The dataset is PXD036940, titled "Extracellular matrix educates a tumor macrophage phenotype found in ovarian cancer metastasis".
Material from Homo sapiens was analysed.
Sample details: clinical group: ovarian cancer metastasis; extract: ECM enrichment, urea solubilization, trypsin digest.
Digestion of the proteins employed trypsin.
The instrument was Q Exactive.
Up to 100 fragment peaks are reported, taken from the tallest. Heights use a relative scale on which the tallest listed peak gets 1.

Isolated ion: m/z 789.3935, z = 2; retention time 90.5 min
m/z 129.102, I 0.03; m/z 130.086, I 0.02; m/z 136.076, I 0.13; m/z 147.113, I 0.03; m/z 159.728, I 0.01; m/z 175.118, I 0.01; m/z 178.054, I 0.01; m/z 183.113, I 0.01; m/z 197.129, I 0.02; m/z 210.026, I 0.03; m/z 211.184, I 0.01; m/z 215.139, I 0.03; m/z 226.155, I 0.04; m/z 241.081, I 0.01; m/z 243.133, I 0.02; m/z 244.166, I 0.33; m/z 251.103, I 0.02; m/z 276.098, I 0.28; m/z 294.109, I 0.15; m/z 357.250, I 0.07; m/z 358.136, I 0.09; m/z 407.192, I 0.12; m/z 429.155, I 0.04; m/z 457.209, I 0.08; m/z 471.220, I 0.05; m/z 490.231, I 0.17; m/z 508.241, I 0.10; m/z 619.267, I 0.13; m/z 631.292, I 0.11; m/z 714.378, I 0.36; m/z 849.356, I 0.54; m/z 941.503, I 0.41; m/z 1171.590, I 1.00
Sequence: (carb)-SYLTEQVNQDLPK, highly likely, 90%
Modified residues: carbamylation on the N-terminus
Molecular formula: C68H108N18O25
Intensity explained: 80%
Bond coverage: 8 of 12
Source protein: Phosphoenolpyruvate carboxykinase [GTP], mitochondrial (PCK2, Q16822)
Fragment ions:
- 147.113: y1 +K
- 244.166: y2 +P
- 357.250: y3 +L
- 714.378: y6 +NQD
- 941.503: y8 +QV
- 1171.590: y10 +TE
- 294.109: b2 +(carb)-SY
- 407.192: b3 +L
- 508.241: b4 +T
- 129.102: y1-H2O
- 130.086: y1-NH3
- 226.155: y2-H2O
- 276.098: b2-H2O
- 490.231: b4-H2O
- 619.267: b5-H2O
- 197.129: internal LT-H2O
- 215.139: internal LT
- 358.136: internal NQD
- 471.220: internal EQVN
- 136.076: immonium Y